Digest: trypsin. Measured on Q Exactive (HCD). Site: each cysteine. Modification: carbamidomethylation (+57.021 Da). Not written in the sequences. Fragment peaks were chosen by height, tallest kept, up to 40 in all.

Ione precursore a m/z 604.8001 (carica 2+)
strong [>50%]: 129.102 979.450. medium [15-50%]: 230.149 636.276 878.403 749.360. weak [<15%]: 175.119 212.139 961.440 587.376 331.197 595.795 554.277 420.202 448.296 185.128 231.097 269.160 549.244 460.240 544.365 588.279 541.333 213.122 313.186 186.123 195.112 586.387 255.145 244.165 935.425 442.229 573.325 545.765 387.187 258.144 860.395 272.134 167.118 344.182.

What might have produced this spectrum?
TKTEISEMNR (high)

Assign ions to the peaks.
ion	m/z
y1	175.119
b2-18	212.139
b2-17	213.122
b2	230.149
int TE	231.097
y2-17	272.134
b3-18	313.186
b3	331.197
int TEI	344.182
y3	420.202
b4-18	442.229
b4	460.240
y9-17(2+)	545.765
y4	549.244
y9(2+)	554.277
b5	573.325
prec-18(2+)	595.795
y5	636.276
y6	749.360
y7-18	860.395
y7	878.403
y8-18	961.440
y8	979.450

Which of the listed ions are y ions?
y1, y3, y4, y5, y6, y7, y8 and y9.

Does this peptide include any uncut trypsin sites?
The peptide has 1, after K2.